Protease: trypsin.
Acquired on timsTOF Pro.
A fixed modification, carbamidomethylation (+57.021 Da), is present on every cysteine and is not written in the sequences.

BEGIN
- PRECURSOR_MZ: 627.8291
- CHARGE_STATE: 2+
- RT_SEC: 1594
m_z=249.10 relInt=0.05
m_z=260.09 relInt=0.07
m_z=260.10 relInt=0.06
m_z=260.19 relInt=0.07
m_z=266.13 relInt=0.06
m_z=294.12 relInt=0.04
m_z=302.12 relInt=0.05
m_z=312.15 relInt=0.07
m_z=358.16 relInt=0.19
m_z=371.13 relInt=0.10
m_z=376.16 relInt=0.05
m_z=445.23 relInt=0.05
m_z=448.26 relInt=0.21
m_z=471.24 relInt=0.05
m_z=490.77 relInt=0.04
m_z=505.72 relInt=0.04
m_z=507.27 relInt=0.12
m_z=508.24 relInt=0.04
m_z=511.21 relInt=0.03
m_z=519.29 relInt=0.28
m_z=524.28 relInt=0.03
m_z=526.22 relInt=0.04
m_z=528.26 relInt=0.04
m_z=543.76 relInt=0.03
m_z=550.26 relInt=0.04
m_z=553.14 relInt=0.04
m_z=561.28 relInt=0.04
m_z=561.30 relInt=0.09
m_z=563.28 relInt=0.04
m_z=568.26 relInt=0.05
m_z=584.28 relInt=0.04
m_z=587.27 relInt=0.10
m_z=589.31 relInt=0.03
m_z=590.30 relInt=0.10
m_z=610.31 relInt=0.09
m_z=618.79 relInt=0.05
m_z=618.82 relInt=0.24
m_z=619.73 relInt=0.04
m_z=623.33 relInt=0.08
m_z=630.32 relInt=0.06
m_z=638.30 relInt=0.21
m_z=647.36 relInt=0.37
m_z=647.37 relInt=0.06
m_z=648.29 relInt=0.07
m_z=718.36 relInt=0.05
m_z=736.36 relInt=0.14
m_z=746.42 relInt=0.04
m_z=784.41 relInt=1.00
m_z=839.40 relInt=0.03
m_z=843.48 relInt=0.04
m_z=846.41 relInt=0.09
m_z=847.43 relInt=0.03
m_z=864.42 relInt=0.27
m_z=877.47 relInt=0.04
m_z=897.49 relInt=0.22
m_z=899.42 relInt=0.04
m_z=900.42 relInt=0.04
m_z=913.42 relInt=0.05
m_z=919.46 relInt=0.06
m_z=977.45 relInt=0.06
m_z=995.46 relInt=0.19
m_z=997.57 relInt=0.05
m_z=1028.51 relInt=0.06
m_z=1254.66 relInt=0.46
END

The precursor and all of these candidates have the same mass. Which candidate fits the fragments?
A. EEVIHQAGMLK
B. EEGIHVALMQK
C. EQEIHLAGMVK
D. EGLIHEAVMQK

Answer: A, EEVIHQAGMLK.

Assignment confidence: high, 99%
Peaks accounted for: 260.19 [y2], 358.16 [b3], 448.26 [y4], 471.24 [b4], 519.29 [y5], 590.30 [b5-H2O], 618.82 [parent-H2O++], 630.32 [y6-NH3], 647.36 [y6], 718.36 [b6-H2O], 736.36 [b6], 784.41 [y7], 846.41 [b8-H2O], 864.42 [b8], 897.49 [y8], 977.45 [b9-H2O], 995.46 [b9]